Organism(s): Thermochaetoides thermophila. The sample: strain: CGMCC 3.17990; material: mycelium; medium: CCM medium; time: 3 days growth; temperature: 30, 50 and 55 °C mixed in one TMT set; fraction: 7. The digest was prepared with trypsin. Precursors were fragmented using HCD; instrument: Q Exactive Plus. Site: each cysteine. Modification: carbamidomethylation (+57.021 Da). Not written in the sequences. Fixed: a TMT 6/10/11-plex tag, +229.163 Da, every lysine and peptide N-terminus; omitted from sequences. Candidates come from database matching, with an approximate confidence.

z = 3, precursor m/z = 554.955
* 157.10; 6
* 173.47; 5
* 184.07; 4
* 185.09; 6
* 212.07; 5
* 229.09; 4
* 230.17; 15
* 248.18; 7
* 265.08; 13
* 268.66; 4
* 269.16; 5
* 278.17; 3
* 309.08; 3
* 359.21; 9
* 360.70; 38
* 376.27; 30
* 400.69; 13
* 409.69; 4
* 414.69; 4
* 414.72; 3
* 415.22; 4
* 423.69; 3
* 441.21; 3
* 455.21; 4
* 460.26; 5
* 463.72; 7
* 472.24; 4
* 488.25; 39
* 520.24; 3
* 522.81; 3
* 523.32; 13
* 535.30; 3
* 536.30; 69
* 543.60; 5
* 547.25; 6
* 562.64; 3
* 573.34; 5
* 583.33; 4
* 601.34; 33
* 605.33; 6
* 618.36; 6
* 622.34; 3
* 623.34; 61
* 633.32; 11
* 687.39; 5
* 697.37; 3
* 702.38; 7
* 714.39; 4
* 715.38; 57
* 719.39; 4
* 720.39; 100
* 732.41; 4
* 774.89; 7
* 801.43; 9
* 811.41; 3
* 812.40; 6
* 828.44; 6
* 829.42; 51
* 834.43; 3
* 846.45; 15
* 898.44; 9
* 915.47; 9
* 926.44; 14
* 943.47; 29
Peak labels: int PS-CO = 157.10 | int PS = 185.09 | int NN = 229.09 | intact tag = 230.17 | y2^2+ = 268.66 | b1 = 359.21 | y4^2+ = 360.70 | y1 = 376.27 | a2 = 460.26 | b2 = 488.25 | y2 = 536.30 | a3 = 573.34 | b3-H2O = 583.33 | b3 = 601.34 | y3-H2O = 605.33 | y3 = 623.34 | a4 = 687.39 | b4-H2O = 697.37 | y4-H2O = 702.38 | b4 = 715.38 | y4 = 720.39 | a5 = 801.43 | b5-H2O = 811.41 | b5-NH3 = 812.40 | b5 = 829.42 | y5 = 834.43 | a6 = 915.47 | b6-NH3 = 926.44 | b6 = 943.47
Possible peptides:
1. EELNNNPSCK [0.99]
Mods: only the fixed ones
Chemical formula: C63[13C]8H117N17[15N]2O24S
Explained intensity: 76%
Measured neutral mass: 1661.843 Da